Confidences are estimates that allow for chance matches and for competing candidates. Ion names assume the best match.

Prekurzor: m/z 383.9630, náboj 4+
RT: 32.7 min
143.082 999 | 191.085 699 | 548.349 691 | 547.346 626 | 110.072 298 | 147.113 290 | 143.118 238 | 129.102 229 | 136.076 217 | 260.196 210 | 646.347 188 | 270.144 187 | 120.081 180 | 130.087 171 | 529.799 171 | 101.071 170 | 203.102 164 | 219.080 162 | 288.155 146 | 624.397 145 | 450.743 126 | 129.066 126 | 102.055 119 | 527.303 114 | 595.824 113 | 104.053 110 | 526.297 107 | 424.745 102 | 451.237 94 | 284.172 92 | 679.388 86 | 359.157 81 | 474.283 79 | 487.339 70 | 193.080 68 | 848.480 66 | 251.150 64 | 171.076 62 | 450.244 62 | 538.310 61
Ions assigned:
a2 101.071
imm H 110.072
b2 129.066
y1-H2O 129.102
y1-NH3 130.087
y1 147.113
y2 260.196
y7^2+ 424.745
y8^2+ 474.283
y4 487.339
y9-NH3^2+ 529.799
y9^2+ 538.310
y10^2+ 595.824
y5 624.397
y11^2+ 646.347
y7 848.480
Best hit: AGLTDQVSHHARLK
Match confidence: 0.99
Lower-ranked matches: none
Intensity explained: 31%; Cleavages seen: 10 of 13; Protein match: Atlastin-2 (Atl2, Q6PA06); Taxon: Mus musculus; Neutral mass: 1531.823 Da

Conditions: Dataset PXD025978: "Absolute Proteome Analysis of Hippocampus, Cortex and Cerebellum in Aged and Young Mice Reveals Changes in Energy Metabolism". The sample comes from Mus musculus. Sample conditions: strain: C57BL/10J; extract: SDS lysate, MED FASP LysC and trypsin digest. Enzyme: trypsin. Which instrument and fragmentation? Q Exactive HF and HCD.